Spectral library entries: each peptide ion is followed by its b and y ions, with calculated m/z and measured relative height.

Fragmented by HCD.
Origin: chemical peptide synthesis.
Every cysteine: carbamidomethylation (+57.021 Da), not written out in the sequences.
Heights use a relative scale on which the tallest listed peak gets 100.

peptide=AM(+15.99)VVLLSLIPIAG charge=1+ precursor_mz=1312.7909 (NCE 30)
(219.080, 24%) "b2"
(318.148, 49%) "b3"
(357.213, 28%) "y4"
(417.217, 72%) "b4"
(530.301, 100%) "b5"
(643.385, 79%) "b6"
(730.417, 63%) "b7"
(843.501, 45%) "b8"

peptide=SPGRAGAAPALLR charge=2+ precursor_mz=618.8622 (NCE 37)
(175.119, 100%) "y1"
(185.092, 25%) "b2"
(242.114, 7%) "b3"
(383.204, 11%) "b9++"
(398.215, 12%) "b4"
(418.722, 15%) "b10++"
(569.377, 18%) "y5"
(575.346, 13%) "y12++"
(640.414, 10%) "y6"
(668.347, 21%) "b8"
(768.473, 31%) "y8"
(836.437, 30%) "b10"
(839.510, 58%) "y9"
(949.521, 26%) "b11"
(1062.605, 19%) "b12"

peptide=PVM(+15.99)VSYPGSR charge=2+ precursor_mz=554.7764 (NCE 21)
(175.119, 4%) "y1"
(197.128, 54%) "b2"
(344.164, 65%) "b3"
(416.225, 45%) "y4"
(443.232, 39%) "b4"
(456.716, 44%) "y8++"
(506.250, 21%) "y9++"
(530.264, 23%) "b5"
(579.289, 31%) "y5"
(666.321, 76%) "y6"
(693.328, 9%) "b6"
(765.389, 65%) "y7"
(912.424, 100%) "y8"
(1011.493, 6%) "y9"

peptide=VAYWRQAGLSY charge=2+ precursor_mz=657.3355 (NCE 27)
(171.113, 22%) "b2"
(182.081, 33%) "y1"
(269.113, 97%) "y2"
(334.176, 10%) "b3"
(382.197, 3%) "y3"
(438.230, 4%) "b7++"
(439.219, 4%) "y4"
(466.741, 7%) "b8++"
(510.256, 4%) "y5"
(520.255, 2%) "b4"
(523.283, 8%) "b9++"
(566.799, 14%) "b10++"
(572.283, 17%) "y9++"
(607.801, 2%) "y10++"
(638.314, 2%) "y6"
(676.357, 6%) "b5"
(794.416, 18%) "y7"
(804.415, 7%) "b6"
(875.452, 40%) "b7"
(932.474, 32%) "b8"
(980.495, 36%) "y8"
(1045.558, 100%) "b9"
(1132.590, 23%) "b10"
(1143.558, 45%) "y9"
(1214.595, 14%) "y10"

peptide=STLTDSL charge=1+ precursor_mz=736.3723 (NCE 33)
(132.102, 10%) "y1"
(189.087, 82%) "b2"
(219.134, 100%) "y2"
(302.171, 29%) "b3"
(334.161, 14%) "y3"
(403.219, 59%) "b4"
(435.209, 29%) "y4"
(518.246, 16%) "b5"
(548.293, 10%) "y5"
(605.278, 10%) "b6"

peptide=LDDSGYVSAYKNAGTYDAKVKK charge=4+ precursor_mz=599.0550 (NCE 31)
(147.113, 15%) "y1"
(229.118, 58%) "b2"
(275.208, 12%) "y2"
(287.208, 7%) "y5++"
(344.145, 20%) "b3"
(374.276, 6%) "y3"
(426.253, 6%) "y7++"
(431.177, 4%) "b4"
(476.777, 3%) "y8++"
(502.371, 3%) "y4"
(505.287, 4%) "y9++"
(540.806, 3%) "y10++"
(548.630, 8%) "y15+++"
(573.408, 13%) "y5"
(581.653, 10%) "y16+++"
(597.828, 5%) "y11++"
(636.007, 7%) "y17+++"
(655.014, 15%) "y18+++"
(661.875, 10%) "y12++"
(684.025, 27%) "y19+++"
(688.435, 11%) "y6"
(722.367, 43%) "y20+++"
(743.407, 16%) "y13++"
(778.925, 19%) "y14++"
(822.441, 100%) "y15++"
(851.499, 9%) "y7"
(871.975, 53%) "y16++"
(952.546, 6%) "y8"
(953.507, 9%) "y17++"
(982.018, 14%) "y18++"
(1009.568, 10%) "y9"
(1080.605, 8%) "y10"
(1194.648, 8%) "y11"

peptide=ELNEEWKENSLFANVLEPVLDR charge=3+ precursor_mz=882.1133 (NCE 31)
(175.119, 24%) "y1"
(243.134, 7%) "b2"
(290.146, 5%) "y2"
(300.179, 4%) "y5++"
(357.177, 5%) "b3"
(403.230, 6%) "y3"
(486.219, 5%) "b4"
(502.298, 2%) "y4"
(586.765, 1%) "b9++"
(599.351, 76%) "y5"
(615.262, 6%) "b5"
(630.281, 8%) "b10++"
(728.394, 41%) "y6"
(760.357, 3%) "b12++"
(795.875, 3%) "b13++"
(801.341, 6%) "b6"
(841.478, 100%) "y7"
(902.431, 8%) "b15++"
(922.499, 2%) "y16++"
(940.546, 16%) "y8"
(1054.589, 23%) "y9"
(1058.479, 4%) "b8"
(1125.626, 17%) "y10"
(1172.522, 3%) "b9"
(1235.610, 2%) "b21++"
(1259.554, 3%) "b10"
(1272.695, 10%) "y11"
(1372.638, 8%) "b11"

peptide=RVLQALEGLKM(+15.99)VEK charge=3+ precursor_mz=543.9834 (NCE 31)
(147.113, 77%) "y1"
(276.155, 15%) "y2"
(284.682, 31%) "b5++"
(341.224, 8%) "b6++"
(410.733, 46%) "y7++"
(475.255, 8%) "y8++"
(522.259, 15%) "y4"
(531.797, 8%) "y9++"
(568.357, 100%) "b5"
(628.363, 15%) "b11++"
(650.354, 23%) "y5"
(677.897, 15%) "b12++"
(681.441, 46%) "b6"
(742.419, 23%) "b13++"
(810.483, 23%) "b7"
(820.460, 38%) "y7"
(867.505, 23%) "b8"
(949.502, 15%) "y8"
(980.589, 23%) "b9"
(1062.586, 8%) "y9"

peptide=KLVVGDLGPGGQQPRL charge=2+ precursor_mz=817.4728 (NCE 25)
(341.255, 50%) "b3"
(440.323, 50%) "b4"
(612.372, 50%) "b6"
(725.456, 50%) "b7"
(782.477, 25%) "b8"
(852.469, 50%) "y8"
(909.490, 100%) "y9"
(1022.574, 50%) "y10"
(1194.623, 50%) "y12"
(1293.691, 25%) "y13"

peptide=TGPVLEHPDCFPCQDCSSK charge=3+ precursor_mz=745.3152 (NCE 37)
(147.113, 11%) "y1"
(159.076, 18%) "b2"
(234.145, 14%) "y2"
(256.129, 13%) "b3"
(321.177, 11%) "y3"
(355.198, 5%) "b4"
(442.665, 2%) "y7++"
(468.282, 3%) "b5"
(481.208, 37%) "y4"
(491.192, 31%) "y8++"
(553.750, 2%) "b10++"
(564.726, 1%) "y9++"
(596.234, 24%) "y5"
(724.293, 26%) "y6"
(734.383, 9%) "b7"
(750.781, 5%) "y12++"
(819.311, 4%) "y13++"
(884.324, 35%) "y7"
(940.374, 6%) "y15++"
(946.463, 3%) "b9"
(981.376, 100%) "y8"
(989.908, 5%) "y16++"
(1038.435, 2%) "y17++"
(1106.494, 6%) "b10"
(1128.445, 8%) "y9"
(1253.562, 3%) "b11"
(1288.475, 6%) "y10"
(1403.502, 4%) "y11"
(1500.555, 19%) "y12"

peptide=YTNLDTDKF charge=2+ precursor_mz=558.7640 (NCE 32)
(166.086, 54%) "y1"
(265.118, 41%) "b2"
(294.181, 49%) "y2"
(379.161, 25%) "b3"
(492.245, 9%) "b4"
(510.256, 35%) "y4"
(607.272, 16%) "b5"
(625.283, 53%) "y5"
(738.367, 40%) "y6"
(852.410, 100%) "y7"
(953.457, 66%) "y8"